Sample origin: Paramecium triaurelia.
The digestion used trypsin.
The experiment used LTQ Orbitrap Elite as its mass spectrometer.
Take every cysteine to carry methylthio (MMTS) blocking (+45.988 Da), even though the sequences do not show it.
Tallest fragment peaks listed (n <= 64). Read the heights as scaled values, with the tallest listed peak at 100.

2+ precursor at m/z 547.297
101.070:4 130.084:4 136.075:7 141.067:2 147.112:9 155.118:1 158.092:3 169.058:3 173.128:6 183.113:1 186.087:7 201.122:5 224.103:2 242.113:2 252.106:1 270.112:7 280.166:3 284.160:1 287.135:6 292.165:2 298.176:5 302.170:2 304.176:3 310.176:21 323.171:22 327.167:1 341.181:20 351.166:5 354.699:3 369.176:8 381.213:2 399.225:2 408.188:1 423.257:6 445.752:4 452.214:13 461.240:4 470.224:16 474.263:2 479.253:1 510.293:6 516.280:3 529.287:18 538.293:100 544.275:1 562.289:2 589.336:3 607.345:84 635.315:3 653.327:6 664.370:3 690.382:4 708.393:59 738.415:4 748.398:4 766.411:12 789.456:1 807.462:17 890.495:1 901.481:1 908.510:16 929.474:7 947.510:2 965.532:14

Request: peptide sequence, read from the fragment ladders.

Given a precursor m/z of 547.297 and a charge of 2+, the neutral mass equals 1092.579 Da.

From a start of water plus a proton (19.018), the y ions read from the C-terminal end:
y1 147.112: +128.094 = K
y2 310.176: +163.064 = Y
y3 423.257: +113.081 = L/I
y4 510.293: +87.036 = S
y5 607.345: +97.052 = P
y6 708.393: +101.048 = T
y7 807.462: +99.069 = V
y8 908.510: +101.048 = T
y9 965.532: +57.022 = G
From: last y ion; to: whole peptide (MH+); difference: 128.05 = Q

Stepping through the b ions from the N-terminus, beginning from a proton (1.007):
b2 186.087: +185.080 = maybe A + N, or G + Q; order not shown
b3 287.135: +101.048 = T

Peptide match QGTVTPSLYK; calc. mass 1092.582 Da. The steps do not tell L from I, so the letters chosen there are not shown by the ladders.

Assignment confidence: near certain
Labelled peaks:
* 101.070 = a1
* 130.084 = y1-NH3
* 136.075 = immonium Y
* 147.112 = y1
* 158.092 = a2
* 169.058 = b2-NH3
* 173.128 = internal TV-CO
* 183.113 = internal TV-H2O
* 186.087 = b2
* 201.122 = internal TV
* 270.112 = b3-NH3
* 280.166 = internal VTP-H2O
* 284.160 = internal TVT-H2O
* 287.135 = b3
* 292.165 = y2-H2O
* 298.176 = internal VTP
* 302.170 = internal TVT
* 304.176 = y5^2
* 310.176 = y2
* 354.699 = y6^2
* 369.176 = b4-NH3
* 399.225 = internal TVTP
* 423.257 = y3
* 445.752 = y8-H2O^2
* 461.240 = internal PSLY
* 470.224 = b5-NH3
* 474.263 = y9-H2O^2
* 510.293 = y4
* 538.293 = parent-H2O^2
* 589.336 = y5-H2O
* 607.345 = y5
* 653.327 = b7-H2O
* 690.382 = y6-H2O
* 708.393 = y6
* 766.411 = b8-H2O
* 789.456 = y7-H2O
* 807.462 = y7
* 890.495 = y8-H2O
* 908.510 = y8
* 929.474 = b9-H2O
* 965.532 = y9